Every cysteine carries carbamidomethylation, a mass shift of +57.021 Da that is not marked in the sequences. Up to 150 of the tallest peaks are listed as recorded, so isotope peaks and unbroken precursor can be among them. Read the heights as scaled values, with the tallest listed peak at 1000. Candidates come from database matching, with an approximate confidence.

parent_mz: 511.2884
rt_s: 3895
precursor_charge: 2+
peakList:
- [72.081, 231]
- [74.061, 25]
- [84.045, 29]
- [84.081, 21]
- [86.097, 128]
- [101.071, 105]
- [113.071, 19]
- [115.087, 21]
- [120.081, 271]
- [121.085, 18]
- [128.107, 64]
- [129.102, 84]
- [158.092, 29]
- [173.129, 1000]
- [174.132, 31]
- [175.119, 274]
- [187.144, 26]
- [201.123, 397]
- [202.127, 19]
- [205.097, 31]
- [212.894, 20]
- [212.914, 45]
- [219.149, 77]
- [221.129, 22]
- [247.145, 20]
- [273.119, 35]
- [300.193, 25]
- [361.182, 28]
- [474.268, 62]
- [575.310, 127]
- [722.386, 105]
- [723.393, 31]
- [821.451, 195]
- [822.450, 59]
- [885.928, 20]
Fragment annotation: 175.12 y1, 361.18 y3, 474.27 y4, 575.31 y5, 722.39 y6, 821.45 y7, 201.12 b2, 300.19 b3, 158.09 y1-NH3, 273.12 y2-NH3, 74.06 a1, 173.13 a2, 219.15 internal VF-CO, 247.15 internal VF, 72.08 V immonium, 86.10 L/I immonium, 120.08 F immonium, 121.09 F immonium+i, 174.13 a2+i, 202.13 b2+i, 723.39 y6+i, 822.45 y7+i
Best match: TVVFTLADR - high, 99%
Modified residues: none
Bonds covered: 6 of 8
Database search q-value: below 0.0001

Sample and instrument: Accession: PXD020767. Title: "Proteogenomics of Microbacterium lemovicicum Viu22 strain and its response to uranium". Species: Microbacterium sp. LEw-1055. Shotgun proteomics of the bacterium Microbacterium lemovicicum Viu22 exposed to 10 µM uranyl nitrate versus an untreated control, sampled at 30 min, 4 h and 24 h. Proteins were identified against a database derived from the strain's complete genome. Recorded for this sample: strain: Viu22. Proteins were cut into peptides with trypsin. Run on Q Exactive HF.